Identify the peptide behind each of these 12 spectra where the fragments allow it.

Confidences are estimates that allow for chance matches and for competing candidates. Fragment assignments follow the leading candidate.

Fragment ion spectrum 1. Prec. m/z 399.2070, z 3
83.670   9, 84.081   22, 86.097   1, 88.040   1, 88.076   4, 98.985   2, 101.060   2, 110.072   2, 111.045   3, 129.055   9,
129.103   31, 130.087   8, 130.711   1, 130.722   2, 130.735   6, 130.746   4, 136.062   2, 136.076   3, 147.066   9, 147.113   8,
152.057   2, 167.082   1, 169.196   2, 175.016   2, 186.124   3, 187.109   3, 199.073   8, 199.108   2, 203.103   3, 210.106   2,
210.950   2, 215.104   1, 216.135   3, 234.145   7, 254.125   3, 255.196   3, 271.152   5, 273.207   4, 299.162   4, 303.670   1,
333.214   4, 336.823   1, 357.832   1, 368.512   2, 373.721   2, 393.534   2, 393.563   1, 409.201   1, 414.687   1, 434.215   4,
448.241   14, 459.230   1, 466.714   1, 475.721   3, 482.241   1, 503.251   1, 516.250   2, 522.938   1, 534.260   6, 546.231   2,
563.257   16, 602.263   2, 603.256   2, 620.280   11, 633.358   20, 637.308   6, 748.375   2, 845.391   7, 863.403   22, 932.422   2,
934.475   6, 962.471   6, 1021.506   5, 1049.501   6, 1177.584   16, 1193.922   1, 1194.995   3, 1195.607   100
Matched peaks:
147.113 → y(1)
234.145 → y(2)
333.214 → y(3)
448.241 → y(4)
633.358 → y(6)
271.152 → b(2)
434.215 → b(3)
563.257 → b(4)
620.280 → b(5)
748.375 → b(6)
863.403 → b(7)
962.471 → b(8)
1049.501 → b(9)
129.103 → y(1)-H2O
130.087 → y(1)-NH3
216.135 → y(2)-H2O
254.125 → b(2)-NH3
546.231 → b(4)-NH3
602.263 → b(5)-H2O
603.256 → b(5)-NH3
845.391 → b(7)-H2O
516.250 → b(9)-H2O²⁺
934.475 → a(8)
1021.506 → a(9)
393.534 → precursor-NH3³⁺
1195.607 → precursor
84.081 → immonium K-NH3
88.040 → immonium D
136.076 → immonium Y
Best candidate: NRYEGKDVSK, 99%

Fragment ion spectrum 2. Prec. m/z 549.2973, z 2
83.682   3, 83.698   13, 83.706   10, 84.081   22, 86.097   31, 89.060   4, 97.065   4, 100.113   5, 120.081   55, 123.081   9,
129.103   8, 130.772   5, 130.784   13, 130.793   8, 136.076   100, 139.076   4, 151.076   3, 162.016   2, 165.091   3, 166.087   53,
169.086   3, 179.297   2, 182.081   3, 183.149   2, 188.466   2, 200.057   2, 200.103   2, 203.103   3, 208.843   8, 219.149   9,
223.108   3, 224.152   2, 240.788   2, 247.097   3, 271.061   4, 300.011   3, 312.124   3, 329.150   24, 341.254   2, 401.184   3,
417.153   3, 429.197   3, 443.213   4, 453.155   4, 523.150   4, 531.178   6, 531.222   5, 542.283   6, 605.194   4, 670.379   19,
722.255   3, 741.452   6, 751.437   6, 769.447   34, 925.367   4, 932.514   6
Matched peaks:
166.087 → y(1)
329.150 → y(2)
341.254 → b(3)
670.379 → b(6)
769.447 → b(7)
932.514 → b(8)
751.437 → b(7)-H2O
741.452 → a(7)
429.197 → internal EEAV
443.213 → internal IEEA
84.081 → immonium K-NH3
86.097 → immonium L/I
120.081 → immonium F
136.076 → immonium Y
Best candidate: KVIEEAVYF, 99%

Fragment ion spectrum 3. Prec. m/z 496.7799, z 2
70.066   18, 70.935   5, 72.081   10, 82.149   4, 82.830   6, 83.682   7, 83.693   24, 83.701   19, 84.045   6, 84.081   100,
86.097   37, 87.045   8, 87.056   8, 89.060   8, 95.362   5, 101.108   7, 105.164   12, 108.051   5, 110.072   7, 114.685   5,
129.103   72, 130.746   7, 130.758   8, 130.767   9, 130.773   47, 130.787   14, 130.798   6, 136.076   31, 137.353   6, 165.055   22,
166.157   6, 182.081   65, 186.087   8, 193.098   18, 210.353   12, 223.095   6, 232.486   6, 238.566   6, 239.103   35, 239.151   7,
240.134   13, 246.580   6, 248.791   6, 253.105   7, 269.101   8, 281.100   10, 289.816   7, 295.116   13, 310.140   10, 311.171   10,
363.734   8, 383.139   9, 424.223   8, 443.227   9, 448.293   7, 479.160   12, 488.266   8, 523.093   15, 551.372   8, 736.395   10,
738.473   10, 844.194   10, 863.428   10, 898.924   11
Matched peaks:
182.081 → y(1)
239.103 → y(2)
310.140 → y(3)
736.395 → y(7)
424.223 → y(8)-NH3²⁺
239.151 → b(2)-H2O
240.134 → b(2)-NH3
551.372 → b(5)-H2O
101.108 → a(1)
488.266 → precursor-NH3²⁺
84.045 → immonium Q-NH3
84.081 → immonium K-NH3
86.097 → immonium L/I
87.056 → immonium N
136.076 → immonium Y
Best candidate: KQKALNAGY, 99%

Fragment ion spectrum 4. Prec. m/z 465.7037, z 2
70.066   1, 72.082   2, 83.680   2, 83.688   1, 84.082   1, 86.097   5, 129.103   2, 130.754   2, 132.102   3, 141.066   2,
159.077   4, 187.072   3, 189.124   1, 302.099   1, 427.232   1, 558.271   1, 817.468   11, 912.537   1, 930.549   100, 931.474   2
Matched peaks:
132.102 → y(1)
427.232 → y(4)
558.271 → y(5)
187.072 → b(2)
302.099 → b(3)
159.077 → a(2)
86.097 → immonium L/I
Best candidate: GEDAMGHTI, 90%

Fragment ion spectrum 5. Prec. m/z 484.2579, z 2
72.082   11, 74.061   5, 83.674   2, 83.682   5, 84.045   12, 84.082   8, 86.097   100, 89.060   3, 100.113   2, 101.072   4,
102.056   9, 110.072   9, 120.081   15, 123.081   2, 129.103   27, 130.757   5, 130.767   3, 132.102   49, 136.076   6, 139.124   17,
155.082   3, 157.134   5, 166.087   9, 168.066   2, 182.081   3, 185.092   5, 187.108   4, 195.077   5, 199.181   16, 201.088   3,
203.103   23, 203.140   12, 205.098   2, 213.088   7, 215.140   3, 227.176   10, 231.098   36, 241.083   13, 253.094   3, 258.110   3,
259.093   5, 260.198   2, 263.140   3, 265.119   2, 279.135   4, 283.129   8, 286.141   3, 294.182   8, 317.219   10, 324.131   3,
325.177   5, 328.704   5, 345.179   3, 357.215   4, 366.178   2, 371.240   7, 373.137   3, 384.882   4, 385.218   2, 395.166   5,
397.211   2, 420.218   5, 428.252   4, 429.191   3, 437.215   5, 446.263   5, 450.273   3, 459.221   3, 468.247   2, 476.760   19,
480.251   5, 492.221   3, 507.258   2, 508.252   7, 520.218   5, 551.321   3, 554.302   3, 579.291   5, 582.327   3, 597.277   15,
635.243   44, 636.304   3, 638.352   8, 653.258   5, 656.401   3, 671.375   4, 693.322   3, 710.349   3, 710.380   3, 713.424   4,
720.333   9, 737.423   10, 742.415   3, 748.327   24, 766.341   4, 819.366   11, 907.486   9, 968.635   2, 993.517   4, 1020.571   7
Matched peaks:
166.087 → y(1)
294.182 → y(2)
450.273 → y(4)
551.321 → y(5)
638.352 → y(6)
737.423 → y(7)
231.098 → b(2)
213.088 → b(2)-H2O
74.061 → a(1)
203.103 → a(2)
72.082 → immonium V
84.045 → immonium E-H2O
84.082 → immonium K-NH3
102.056 → immonium E
120.081 → immonium F
Best candidate: TEVSTGVKF, 99%

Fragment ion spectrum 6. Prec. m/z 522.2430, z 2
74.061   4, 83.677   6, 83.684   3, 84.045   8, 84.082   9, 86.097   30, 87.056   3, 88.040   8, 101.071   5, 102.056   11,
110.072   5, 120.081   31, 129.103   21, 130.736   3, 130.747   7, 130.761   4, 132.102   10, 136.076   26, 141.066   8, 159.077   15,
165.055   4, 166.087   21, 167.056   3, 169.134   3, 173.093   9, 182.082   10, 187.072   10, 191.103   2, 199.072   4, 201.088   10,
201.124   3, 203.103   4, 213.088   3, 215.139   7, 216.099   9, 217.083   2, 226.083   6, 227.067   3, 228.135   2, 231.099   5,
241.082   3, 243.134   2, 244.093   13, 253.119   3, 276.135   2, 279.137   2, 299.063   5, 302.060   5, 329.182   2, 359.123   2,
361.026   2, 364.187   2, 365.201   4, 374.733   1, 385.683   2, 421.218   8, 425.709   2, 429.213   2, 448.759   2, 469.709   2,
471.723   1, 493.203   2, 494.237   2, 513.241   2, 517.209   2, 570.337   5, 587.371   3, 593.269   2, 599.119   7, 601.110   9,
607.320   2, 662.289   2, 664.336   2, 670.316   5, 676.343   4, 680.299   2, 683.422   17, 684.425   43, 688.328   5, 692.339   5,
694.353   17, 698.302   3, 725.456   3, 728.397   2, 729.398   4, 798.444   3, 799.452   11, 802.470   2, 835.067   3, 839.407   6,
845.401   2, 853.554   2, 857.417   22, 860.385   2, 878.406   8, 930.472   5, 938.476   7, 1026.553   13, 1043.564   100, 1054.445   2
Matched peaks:
166.087 → y(1)
364.187 → y(3)
607.320 → y(5)
694.353 → y(6)
857.417 → y(7)
429.213 → y(7)²⁺
187.072 → b(2)
593.269 → b(5)
680.299 → b(6)
878.406 → b(8)
676.343 → y(6)-H2O
839.407 → y(7)-H2O
662.289 → b(6)-H2O
860.385 → b(8)-H2O
159.077 → a(2)
513.241 → precursor-H2O²⁺
494.237 → internal YSRS
74.061 → immonium T
84.045 → immonium E-H2O
102.056 → immonium E
120.081 → immonium F
136.076 → immonium Y
Best candidate: GEYSRSPTF, 99%

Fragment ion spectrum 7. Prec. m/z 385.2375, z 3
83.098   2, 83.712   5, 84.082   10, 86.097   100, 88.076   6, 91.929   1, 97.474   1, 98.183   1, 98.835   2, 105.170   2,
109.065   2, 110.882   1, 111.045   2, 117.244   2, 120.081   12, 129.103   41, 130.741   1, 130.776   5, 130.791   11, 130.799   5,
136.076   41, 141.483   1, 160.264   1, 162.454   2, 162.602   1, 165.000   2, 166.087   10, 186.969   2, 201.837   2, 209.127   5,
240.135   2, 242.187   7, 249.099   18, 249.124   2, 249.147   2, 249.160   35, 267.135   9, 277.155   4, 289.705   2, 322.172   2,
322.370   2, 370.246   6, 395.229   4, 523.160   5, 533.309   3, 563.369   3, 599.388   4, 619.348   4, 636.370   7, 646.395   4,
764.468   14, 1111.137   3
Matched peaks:
166.087 → y(1)
267.135 → y(2)
395.229 → y(3)
636.370 → y(5)
764.468 → y(6)
277.155 → b(2)
646.395 → b(5)
249.124 → y(2)-H2O
619.348 → y(5)-NH3
249.160 → a(2)
242.187 → internal IK
370.246 → internal IKQ
533.309 → internal YIKQ
84.082 → immonium K-NH3
86.097 → immonium L/I
120.081 → immonium F
136.076 → immonium Y
Best candidate: IYIKQIKTF, 99%

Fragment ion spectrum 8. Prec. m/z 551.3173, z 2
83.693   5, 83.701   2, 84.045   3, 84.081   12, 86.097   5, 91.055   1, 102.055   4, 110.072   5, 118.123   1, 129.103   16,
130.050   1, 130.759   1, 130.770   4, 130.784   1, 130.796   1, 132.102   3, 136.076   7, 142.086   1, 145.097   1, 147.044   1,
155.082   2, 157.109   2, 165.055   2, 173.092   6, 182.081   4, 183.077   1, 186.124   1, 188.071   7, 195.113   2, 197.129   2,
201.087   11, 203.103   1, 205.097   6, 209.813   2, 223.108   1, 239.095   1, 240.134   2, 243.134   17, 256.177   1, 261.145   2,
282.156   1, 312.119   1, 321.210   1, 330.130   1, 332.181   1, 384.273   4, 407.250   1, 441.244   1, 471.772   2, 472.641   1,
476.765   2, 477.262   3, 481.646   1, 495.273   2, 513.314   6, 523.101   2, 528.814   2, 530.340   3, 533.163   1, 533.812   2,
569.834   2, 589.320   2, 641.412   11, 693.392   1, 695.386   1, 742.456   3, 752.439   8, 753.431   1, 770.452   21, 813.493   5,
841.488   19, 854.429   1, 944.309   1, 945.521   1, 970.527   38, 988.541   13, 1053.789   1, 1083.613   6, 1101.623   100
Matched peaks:
132.102 → y(1)
261.145 → y(2)
332.181 → y(3)
589.320 → y(5)
945.521 → y(8)
256.177 → b(2)
384.273 → b(3)
513.314 → b(4)
641.412 → b(5)
321.210 → b(5)²⁺
770.452 → b(6)
841.488 → b(7)
970.527 → b(8)
243.134 → y(2)-H2O
752.439 → b(6)-H2O
753.431 → b(6)-NH3
476.765 → b(8)-H2O²⁺
477.262 → b(8)-NH3²⁺
742.456 → a(6)
813.493 → a(7)
1101.623 → precursor
312.119 → internal EAE-H2O
330.130 → internal EAE
84.045 → immonium E-H2O
84.081 → immonium K-NH3
86.097 → immonium L/I
102.055 → immonium E
Best candidate: RVKEKEAEL, 99%

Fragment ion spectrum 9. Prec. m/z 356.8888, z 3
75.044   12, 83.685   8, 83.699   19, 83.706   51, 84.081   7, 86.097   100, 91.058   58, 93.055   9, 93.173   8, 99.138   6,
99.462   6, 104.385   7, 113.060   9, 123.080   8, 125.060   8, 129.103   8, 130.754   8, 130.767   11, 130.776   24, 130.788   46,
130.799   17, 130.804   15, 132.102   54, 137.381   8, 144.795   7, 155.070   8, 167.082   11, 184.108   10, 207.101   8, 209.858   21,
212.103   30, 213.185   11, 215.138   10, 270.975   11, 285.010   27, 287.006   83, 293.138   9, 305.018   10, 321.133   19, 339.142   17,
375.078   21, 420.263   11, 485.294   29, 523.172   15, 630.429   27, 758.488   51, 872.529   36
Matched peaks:
132.102 → y(1)
630.429 → y(5)
758.488 → y(6)
872.529 → y(7)
485.294 → y(8)²⁺
215.138 → y(2)-H2O
84.081 → immonium K-NH3
86.097 → immonium L/I
Best candidate: VPNQKRLTL, 99%

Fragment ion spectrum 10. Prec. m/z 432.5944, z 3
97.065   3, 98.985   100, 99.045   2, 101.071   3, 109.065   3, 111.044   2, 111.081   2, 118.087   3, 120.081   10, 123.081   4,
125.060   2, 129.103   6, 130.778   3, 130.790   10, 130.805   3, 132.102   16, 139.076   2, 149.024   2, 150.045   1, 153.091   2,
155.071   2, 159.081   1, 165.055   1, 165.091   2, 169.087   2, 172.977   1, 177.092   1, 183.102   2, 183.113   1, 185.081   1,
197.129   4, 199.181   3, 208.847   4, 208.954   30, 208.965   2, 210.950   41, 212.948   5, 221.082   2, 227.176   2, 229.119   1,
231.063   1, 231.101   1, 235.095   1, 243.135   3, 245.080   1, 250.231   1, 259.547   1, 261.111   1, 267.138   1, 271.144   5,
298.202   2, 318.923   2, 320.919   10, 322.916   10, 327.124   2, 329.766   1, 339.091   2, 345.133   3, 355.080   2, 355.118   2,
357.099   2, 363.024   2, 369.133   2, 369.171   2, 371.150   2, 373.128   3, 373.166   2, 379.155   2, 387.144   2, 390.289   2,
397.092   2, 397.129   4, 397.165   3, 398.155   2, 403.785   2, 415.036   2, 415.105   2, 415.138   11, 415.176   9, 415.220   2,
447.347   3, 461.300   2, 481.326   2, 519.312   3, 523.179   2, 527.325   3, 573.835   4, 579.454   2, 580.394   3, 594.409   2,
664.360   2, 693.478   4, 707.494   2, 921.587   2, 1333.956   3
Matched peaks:
132.102 → y(1)
197.129 → b(2)
481.326 → b(4)
580.394 → b(5)
693.478 → b(6)
403.785 → b(7)²⁺
921.587 → b(8)
461.300 → b(8)²⁺
243.135 → y(2)-NH3
573.835 → b(10)-H2O²⁺
101.071 → immonium Q
Best candidate: VPRKVIIDDQL, 90%

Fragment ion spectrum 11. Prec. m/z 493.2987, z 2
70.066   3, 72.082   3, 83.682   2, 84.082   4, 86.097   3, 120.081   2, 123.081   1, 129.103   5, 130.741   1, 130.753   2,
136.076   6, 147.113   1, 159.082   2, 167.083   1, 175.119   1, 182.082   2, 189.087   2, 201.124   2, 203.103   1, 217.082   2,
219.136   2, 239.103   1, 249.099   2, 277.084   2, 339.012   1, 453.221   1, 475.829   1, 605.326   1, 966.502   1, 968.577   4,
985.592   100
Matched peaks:
175.119 → y(1)
985.592 → precursor
72.082 → immonium V
86.097 → immonium L/I
Best candidate: SRAGVILNR, 60% / none of these, 40%

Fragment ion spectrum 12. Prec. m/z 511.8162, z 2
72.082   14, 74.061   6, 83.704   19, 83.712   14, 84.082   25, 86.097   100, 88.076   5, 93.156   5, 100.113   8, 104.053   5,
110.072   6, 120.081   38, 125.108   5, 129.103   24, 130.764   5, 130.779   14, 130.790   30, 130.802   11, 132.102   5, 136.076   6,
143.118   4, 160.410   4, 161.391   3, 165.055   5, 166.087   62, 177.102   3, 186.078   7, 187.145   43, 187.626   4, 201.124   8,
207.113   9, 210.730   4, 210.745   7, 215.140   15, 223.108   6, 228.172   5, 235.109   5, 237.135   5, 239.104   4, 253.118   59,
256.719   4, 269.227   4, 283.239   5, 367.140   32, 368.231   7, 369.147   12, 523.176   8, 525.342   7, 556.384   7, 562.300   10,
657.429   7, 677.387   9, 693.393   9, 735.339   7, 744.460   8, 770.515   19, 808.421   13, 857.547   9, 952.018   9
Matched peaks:
166.087 → y(1)
253.118 → y(2)
228.172 → b(2)
556.384 → b(5)
657.429 → b(6)
770.515 → b(7)
857.547 → b(8)
235.109 → y(2)-H2O
187.145 → internal LT-CO
201.124 → internal SL
215.140 → internal LT
72.082 → immonium V
74.061 → immonium T
84.082 → immonium K-NH3
86.097 → immonium L/I
120.081 → immonium F
Best candidate: KVKSLTISF, 99%

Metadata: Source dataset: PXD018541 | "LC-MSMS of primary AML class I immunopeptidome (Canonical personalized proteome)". The specimen is from Homo sapiens. The study sought tumor-specific antigens for an anti-leukemia vaccine by deep profiling of MHC class I-presented peptides from primary acute myeloid leukemia samples of 19 patients. Immunopeptidomes were searched against personalized canonical proteomes derived from each patient's RNA sequencing. One patient sample was expanded as a xenograft tumor in immunodeficient mice. The peptides were analyzed without enzymatic digestion. These spectra were measured on Q Exactive HF.